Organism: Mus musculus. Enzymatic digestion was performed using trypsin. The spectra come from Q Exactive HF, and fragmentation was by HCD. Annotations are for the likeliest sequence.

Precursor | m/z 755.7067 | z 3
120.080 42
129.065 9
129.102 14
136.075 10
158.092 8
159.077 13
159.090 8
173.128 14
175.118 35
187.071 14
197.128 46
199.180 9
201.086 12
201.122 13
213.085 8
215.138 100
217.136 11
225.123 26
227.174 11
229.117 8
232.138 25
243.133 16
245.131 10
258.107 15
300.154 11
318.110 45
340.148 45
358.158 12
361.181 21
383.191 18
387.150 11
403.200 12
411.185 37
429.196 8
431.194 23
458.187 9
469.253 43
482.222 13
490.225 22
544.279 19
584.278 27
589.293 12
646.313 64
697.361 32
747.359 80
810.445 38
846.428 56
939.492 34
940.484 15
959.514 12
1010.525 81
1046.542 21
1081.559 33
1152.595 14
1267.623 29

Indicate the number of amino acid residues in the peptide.
21 residues.

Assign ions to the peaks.
y1 175.118, y2 232.138, y3 361.181, y4 490.225, y5 589.293, y6 646.313, y7 747.359, y8 846.428, y9 959.514, y10 1046.542, b2 187.071, b3 318.110, b4 431.194, b5 544.279, y1-NH3 158.092, a2 159.077, a4 403.200, VEE-H2O internal 340.148, VEE internal 358.158, LDDN internal 458.187, imm F 120.080

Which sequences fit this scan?
ADMILLDDNFASIVTGVEEGR
Estimated confidence: confident, 99%
Close rivals: nothing close

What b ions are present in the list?
b2, b3, b4 and b5.

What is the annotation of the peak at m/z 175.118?
The signal at m/z 175.118 corresponds to y1, namely the last residue (R), charge 1+.

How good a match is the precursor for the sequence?
m/z (calc) = 755.7071; error = -0.5 ppm.